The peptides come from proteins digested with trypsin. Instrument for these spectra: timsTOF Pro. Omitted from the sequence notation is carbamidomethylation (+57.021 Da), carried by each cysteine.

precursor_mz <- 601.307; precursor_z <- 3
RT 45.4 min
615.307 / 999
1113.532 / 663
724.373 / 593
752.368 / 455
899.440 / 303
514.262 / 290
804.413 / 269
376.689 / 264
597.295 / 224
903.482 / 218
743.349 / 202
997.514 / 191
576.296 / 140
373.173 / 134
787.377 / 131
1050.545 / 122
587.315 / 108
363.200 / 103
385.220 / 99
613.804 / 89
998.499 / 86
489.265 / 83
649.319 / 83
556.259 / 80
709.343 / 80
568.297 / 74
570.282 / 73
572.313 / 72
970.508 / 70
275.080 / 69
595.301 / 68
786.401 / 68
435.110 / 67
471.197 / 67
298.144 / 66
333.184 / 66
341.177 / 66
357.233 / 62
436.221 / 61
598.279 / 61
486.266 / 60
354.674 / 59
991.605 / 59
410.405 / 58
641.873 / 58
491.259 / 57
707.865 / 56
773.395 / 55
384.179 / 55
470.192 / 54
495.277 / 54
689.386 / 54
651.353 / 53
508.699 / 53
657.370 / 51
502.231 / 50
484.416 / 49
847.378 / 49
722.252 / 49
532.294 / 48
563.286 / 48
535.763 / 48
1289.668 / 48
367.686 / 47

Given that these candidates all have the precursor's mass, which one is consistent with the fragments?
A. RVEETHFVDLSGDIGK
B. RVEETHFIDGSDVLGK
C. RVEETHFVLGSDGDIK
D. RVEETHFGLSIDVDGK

A, RVEETHFVDLSGDIGK. Matched b and y fragment ions: 17 for A, 10 for B, 11 for C and 9 for D.

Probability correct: 0.99
Fragment assignments:
- b6-H2O 2+, 367.686
- int. DLSG, 373.173
- b6 2+, 376.689
- b3, 385.220
- a4, 486.266
- y5, 489.265
- b4, 514.262
- y6, 576.296
- a5, 587.315
- parent-H2O 3+, 595.301
- b5-H2O, 597.295
- b5-NH3, 598.279
- b10 2+, 613.804
- b5, 615.307
- y7, 689.386
- y13 2+, 709.343
- a6, 724.373
- b13 2+, 743.349
- b6, 752.368
- y8-H2O, 786.401
- y8-NH3, 787.377
- y8, 804.413
- b7, 899.440
- y9, 903.482
- a8, 970.508
- b8, 998.499
- y10, 1050.545
- b9, 1113.532